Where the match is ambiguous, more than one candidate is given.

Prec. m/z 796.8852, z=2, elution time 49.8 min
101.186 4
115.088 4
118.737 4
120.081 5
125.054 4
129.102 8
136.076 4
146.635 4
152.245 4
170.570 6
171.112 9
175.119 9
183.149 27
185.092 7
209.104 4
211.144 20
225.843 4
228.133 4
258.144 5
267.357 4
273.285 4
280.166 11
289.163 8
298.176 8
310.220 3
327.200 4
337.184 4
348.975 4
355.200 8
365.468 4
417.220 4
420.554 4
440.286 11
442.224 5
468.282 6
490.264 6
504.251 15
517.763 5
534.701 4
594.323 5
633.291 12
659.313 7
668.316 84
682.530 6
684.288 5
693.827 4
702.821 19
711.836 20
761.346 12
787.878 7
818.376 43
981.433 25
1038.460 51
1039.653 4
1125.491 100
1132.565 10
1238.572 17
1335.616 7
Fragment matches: 175.119 is y1 | 289.163 is y2 | 417.220 is y3 | 504.251 is y4 | 633.291 is y5 | 761.346 is y6 | 818.376 is y7 | 981.433 is y8 | 1038.460 is y9 | 1125.491 is y10 | 1238.572 is y11 | 1335.616 is y12 | 668.316 is y12++ | 711.836 is y13++ | 171.112 is b2 | 258.144 is b3 | 355.200 is b4 | 468.282 is b5 | 659.313 is y12-H2O++ | 702.821 is y13-H2O++ | 337.184 is b4-H2O | 594.323 is b7-H2O | 327.200 is a4 | 440.286 is a5 | 787.878 is precursor-H2O++ | 183.149 is internal PI-CO | 185.092 is internal SP | 211.144 is internal PI | 280.166 is internal SPI-H2O | 298.176 is internal SPI | 136.076 is Y immonium
Assignment: LGSPISGYGQESQNR [0.99]
Formula: C66H105N21O25
Monoisotopic mass: 1591.7590 Da
Precursor error: -2.0 ppm
Explained intensity: 82%
Cleavages seen: 13 of 14
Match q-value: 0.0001
Order taken from the database: L1-G2

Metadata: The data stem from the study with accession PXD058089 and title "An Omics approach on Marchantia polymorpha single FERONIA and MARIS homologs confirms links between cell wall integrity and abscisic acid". The sample material stems from Marchantia polymorpha. Sample details: run type: fraction series; material: thallus with rhizoids; pooled conditions: Tak-1, Tak-2, Mpfer-1, Mpmri-1; extract: strong cation exchange fractionation; fraction: SCX fraction 6. Protease used: trypsin. Fragmentation was carried out by HCD, with Q Exactive Plus as the instrument.